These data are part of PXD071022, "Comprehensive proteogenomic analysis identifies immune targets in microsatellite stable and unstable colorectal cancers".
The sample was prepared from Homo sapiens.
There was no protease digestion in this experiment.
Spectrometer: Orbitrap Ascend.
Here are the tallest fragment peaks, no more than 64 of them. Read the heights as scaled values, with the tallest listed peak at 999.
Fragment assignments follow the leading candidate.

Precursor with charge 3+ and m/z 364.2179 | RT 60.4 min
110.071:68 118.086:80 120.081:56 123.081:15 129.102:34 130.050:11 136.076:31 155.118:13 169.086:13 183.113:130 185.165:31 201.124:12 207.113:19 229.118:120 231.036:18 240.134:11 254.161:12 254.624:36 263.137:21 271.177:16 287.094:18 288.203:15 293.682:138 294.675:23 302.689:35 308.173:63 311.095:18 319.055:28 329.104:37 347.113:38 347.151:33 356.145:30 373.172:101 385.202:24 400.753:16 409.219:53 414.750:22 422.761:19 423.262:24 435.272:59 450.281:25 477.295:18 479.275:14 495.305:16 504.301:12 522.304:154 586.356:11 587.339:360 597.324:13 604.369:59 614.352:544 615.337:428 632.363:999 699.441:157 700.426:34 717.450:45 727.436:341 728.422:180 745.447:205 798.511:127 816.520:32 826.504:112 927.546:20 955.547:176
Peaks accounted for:
118.086 → y1+
495.305 → b4+
632.363 → b5+
745.447 → b6+
422.761 → b7++
229.118 → y2-H2O+
477.295 → b4-H2O+
614.352 → b5-H2O+
615.337 → b5-NH3+
308.173 → b5-NH3++
727.436 → b6-H2O+
728.422 → b6-NH3+
826.504 → b7-H2O+
955.547 → b8-H2O+
604.369 → a5+
717.450 → a6+
254.161 → int PR
504.301 → int PRLH
110.071 → immonium H
Proposed peptide: QPRLHIVEV (0.99)
Modifications: none
Elemental formula: C49H83N15O13
Error: +2.2 ppm
Bond coverage: 5 of 8
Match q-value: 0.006
Neutral mass: 1089.632 Da